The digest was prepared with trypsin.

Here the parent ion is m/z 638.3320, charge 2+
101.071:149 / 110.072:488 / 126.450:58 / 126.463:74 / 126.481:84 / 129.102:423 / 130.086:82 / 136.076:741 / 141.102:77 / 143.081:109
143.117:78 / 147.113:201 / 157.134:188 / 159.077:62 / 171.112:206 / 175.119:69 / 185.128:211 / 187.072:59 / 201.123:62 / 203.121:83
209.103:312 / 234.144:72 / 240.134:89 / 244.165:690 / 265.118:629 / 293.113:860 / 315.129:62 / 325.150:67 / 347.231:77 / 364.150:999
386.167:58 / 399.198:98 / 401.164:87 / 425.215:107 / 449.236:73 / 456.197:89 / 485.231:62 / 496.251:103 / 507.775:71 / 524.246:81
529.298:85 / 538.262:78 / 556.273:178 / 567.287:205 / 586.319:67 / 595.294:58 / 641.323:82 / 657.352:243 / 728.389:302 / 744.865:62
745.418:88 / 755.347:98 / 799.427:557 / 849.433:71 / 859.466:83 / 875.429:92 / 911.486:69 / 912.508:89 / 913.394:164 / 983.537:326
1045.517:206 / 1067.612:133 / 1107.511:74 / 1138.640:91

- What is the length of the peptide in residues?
  A total of 13 residues.

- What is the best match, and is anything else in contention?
  YEAIAAAGDAVPK (confidence 99%)

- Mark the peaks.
  147.113 is y1, 244.165 is y2, 529.298 is y5, 586.319 is y6, 657.352 is y7, 728.389 is y8, 799.427 is y9, 912.508 is y10, 293.113 is b2, 364.150 is b3, 129.102 is y1-H2O, 130.086 is y1-NH3, 265.118 is a2, 143.081 is AA internal, 143.117 is AV-CO internal, 157.134 is AI-CO internal, 159.077 is DA-CO internal, 171.112 is AV internal, 185.128 is AI internal, 187.072 is DA internal, 315.129 is AAGD internal, 136.076 is immonium Y